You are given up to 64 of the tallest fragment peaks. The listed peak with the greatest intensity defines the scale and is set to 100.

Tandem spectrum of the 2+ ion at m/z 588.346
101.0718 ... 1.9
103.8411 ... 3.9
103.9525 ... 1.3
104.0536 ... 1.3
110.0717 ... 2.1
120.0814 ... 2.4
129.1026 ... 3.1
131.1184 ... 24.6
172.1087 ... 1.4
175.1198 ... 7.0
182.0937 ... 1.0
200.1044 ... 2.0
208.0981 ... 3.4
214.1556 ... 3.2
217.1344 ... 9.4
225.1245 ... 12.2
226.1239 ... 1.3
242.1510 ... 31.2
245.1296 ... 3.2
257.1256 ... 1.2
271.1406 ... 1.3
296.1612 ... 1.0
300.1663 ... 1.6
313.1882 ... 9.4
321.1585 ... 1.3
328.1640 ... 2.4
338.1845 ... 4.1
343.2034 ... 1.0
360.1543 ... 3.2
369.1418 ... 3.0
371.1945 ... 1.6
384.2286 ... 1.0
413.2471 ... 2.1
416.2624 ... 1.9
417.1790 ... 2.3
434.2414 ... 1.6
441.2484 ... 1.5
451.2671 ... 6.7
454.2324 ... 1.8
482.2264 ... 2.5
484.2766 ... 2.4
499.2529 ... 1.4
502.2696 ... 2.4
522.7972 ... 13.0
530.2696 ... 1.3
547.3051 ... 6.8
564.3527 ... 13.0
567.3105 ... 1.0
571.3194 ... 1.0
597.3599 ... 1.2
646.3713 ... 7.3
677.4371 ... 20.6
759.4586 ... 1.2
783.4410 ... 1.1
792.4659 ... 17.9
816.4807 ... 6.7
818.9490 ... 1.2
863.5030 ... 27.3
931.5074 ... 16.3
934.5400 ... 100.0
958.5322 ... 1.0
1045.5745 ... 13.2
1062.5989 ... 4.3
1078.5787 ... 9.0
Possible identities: {"LQAADILLYR": "99%"}
Mods: none
Matched intensity: 68%
Bonds covered: 9 of 9
Stretches of unproven order: none
Ions assigned: 175.1198 (y1+); 338.1845 (y2+); 451.2671 (y3+); 564.3527 (y4+); 677.4371 (y5+); 792.4659 (y6+); 863.5030 (y7+); 934.5400 (y8+); 1062.5989 (y9+); 242.1510 (b2+); 313.1882 (b3+); 384.2286 (b4+); 499.2529 (b5+); 321.1585 (y2-NH3+); 434.2414 (y3-NH3+); 1045.5745 (y9-NH3+); 522.7972 (y9-H2O++); 225.1245 (b2-NH3+); 296.1612 (b3-NH3+); 482.2264 (b5-NH3+); 214.1556 (a2+); 172.1087 (int. QA-CO); 200.1044 (int. QA); 271.1406 (int. QAA); 371.1945 (int. AADI); 101.0718 (immonium Q)

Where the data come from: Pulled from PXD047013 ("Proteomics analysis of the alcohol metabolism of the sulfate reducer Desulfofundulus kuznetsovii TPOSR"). Organism of origin: Desulfofundulus sp. TPOSR. The protease here was trypsin. Fragment spectra were generated by HCD and measured on Orbitrap Exploris 480.